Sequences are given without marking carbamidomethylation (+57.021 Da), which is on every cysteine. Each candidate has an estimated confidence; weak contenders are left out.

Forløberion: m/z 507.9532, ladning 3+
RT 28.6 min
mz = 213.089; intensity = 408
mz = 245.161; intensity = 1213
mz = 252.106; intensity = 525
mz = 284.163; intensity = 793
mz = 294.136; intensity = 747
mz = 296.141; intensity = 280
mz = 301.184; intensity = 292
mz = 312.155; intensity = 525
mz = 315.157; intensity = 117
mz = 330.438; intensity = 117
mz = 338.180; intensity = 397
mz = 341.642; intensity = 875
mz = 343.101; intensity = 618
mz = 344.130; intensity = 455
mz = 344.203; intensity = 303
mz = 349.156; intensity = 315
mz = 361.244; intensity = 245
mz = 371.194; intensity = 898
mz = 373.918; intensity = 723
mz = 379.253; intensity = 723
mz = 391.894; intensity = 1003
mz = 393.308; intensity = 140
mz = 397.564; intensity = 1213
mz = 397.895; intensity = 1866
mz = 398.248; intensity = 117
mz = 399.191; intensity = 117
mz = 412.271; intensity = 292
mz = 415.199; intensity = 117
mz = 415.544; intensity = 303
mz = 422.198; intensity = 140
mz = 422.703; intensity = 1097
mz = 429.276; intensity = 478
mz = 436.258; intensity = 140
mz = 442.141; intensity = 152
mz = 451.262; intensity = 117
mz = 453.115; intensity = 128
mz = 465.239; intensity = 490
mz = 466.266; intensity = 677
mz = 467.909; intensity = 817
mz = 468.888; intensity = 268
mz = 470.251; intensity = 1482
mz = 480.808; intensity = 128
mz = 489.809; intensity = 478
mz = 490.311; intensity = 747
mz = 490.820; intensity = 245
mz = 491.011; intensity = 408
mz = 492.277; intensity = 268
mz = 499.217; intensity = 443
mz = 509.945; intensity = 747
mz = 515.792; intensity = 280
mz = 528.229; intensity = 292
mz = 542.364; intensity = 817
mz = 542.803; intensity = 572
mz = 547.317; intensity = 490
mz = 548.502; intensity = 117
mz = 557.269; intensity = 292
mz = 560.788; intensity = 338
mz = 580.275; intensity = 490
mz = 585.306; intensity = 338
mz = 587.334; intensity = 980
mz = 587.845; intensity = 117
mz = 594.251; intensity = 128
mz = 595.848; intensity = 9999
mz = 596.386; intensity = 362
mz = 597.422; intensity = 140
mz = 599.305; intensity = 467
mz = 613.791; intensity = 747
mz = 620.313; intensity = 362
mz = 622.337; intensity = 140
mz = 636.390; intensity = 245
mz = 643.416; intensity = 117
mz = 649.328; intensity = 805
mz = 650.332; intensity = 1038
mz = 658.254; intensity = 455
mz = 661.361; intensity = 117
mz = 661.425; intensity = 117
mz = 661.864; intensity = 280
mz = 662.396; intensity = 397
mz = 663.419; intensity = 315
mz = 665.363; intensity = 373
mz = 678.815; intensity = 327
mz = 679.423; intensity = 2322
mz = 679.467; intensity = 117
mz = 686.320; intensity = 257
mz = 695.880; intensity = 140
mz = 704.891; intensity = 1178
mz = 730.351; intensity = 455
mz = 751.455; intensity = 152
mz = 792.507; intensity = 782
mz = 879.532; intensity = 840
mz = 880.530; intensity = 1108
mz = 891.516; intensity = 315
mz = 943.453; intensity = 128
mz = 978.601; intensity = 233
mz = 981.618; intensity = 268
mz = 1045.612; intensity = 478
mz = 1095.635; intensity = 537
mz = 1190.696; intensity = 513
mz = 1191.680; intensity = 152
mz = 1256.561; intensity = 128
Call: ISMPDVSLHLKGPK
Est. probability: 0.99
Mods: none | Molecular formula: C68H116N18O19S | Theoretical neutral mass: 1520.8385 Da | Error: -0.5 ppm | Explained intensity: 43% | Backbone bonds with an ion: 11 of 13 | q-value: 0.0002 | Measured neutral mass: 1520.838 Da
Interpreted peaks: 301.18: y3 +GPK, 429.28: y4 +K, 542.36: y5 +L, 679.42: y6 +H, 792.51: y7 +L, 879.53: y8 +S, 978.60: y9 +V, 489.81: y9^2+, 547.32: y10^2+ +D, 1190.70: y11 +P, 595.85: y11^2+, 397.56: y11^3+, 661.36: y12^2+ +M, 704.89: y13^2+ +S, 730.35: b7, 284.16: y3-NH3, 662.40: y6-NH3, 480.81: y9-H2O^2+, 587.33: y11-NH3^2+, 695.88: y13-H2O^2+, 312.16: PDV internal, 338.18: SLH internal, 451.26: SLHL internal, 649.33: PDVSLH internal

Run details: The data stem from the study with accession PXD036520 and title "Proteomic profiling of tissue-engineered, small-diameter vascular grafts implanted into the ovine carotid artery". Taxonomy: Ovis aries. The sample was digested using trypsin. Instrument: timsTOF Pro.